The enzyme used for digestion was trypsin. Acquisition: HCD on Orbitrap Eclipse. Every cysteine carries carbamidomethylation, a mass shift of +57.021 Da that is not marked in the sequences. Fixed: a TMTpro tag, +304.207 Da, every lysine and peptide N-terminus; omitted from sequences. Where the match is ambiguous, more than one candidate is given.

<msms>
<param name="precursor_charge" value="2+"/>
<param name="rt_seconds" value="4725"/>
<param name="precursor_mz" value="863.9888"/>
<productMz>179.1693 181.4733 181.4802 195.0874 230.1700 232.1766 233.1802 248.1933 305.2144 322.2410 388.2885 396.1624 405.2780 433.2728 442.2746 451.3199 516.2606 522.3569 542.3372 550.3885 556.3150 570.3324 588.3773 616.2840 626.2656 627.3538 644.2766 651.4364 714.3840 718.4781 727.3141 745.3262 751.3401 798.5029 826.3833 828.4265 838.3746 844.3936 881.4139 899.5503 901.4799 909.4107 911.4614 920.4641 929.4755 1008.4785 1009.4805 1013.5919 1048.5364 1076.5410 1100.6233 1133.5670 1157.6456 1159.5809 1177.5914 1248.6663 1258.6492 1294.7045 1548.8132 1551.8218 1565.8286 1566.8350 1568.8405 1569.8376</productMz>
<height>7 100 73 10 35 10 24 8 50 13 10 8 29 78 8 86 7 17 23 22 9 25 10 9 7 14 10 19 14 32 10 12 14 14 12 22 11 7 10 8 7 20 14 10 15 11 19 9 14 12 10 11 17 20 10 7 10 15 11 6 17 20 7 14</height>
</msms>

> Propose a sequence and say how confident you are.
QHGSNTFTVK (0.99)

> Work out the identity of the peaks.
y1: 451.3199
b1: 433.2728
cleaved tag: 305.2144
a1: 405.2780
b2: 570.3324
a2: 542.3372
y2: 550.3885
b5: 828.4265
b8-H2O: 1159.5809
y3: 651.4364
y8: 1157.6456
y9: 1294.7045
b6: 929.4755
b3: 627.3538
y4: 798.5029
b6-H2O: 911.4614
b4: 714.3840
b7: 1076.5410
b8: 1177.5914
y7: 1100.6233
b9-H2O: 1258.6492
internal-HG: 195.0874
y6: 1013.5919
internal-HGSN: 396.1624
y5: 899.5503
a6: 901.4799

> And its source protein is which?
Myc box-dependent-interacting protein 1 (BIN1, O00499, Homo sapiens), residues 273 to 282; it is shared, with other genes numbering 1.

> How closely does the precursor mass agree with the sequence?
The m/z should be 863.9902 in theory, so the error is -1.7 ppm.

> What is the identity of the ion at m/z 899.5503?
The peak at m/z 899.5503 belongs to y5, i.e. the last 5 residues (TFTVK), charge 1+.